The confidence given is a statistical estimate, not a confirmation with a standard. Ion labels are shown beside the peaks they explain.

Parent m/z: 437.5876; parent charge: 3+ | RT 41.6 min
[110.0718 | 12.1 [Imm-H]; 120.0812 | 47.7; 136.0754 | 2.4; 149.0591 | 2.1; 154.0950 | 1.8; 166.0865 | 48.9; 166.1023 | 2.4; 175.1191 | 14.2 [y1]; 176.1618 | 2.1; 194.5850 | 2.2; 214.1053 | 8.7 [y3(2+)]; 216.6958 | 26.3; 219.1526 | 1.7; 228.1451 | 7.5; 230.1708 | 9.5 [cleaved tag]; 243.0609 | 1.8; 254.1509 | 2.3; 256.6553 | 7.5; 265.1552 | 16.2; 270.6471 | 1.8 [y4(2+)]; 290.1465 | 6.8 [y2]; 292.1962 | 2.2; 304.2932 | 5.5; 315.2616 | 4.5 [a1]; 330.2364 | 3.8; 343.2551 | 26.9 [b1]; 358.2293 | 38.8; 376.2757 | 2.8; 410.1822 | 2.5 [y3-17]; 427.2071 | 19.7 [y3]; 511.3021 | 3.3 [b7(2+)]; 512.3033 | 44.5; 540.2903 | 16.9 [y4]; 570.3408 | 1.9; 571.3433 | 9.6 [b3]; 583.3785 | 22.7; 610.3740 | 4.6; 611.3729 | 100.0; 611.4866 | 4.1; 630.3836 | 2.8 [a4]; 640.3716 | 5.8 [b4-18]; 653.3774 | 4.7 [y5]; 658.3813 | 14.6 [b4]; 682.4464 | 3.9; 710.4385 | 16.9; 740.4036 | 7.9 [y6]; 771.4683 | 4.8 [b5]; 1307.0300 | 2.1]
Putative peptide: [TMT6plex]-LPMSLLHDR
Confidence in the match: firm, 99%
Modifications: a TMT 6/10/11-plex tag on the N-terminus
Theoretical neutral mass: 1309.7379 Da
Explained intensity: 29%
Protein match: Nucleolar GTP-binding protein 2 (Gnl2, F7ENI9)
Position in protein: 116-124
Protein's organism: Rattus norvegicus
Measured neutral mass: 1309.741 Da
Order not shown by the fragments: P2-M3

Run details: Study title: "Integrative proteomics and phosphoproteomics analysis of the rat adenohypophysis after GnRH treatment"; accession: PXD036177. Sample from Rattus norvegicus. The sample: material: adenohypophysis; multiplexed conditions: negative control and GnRH (gonadorelin) treated. Proteolysis was carried out with trypsin. MS/MS on Q Exactive HF, fragmentation by HCD.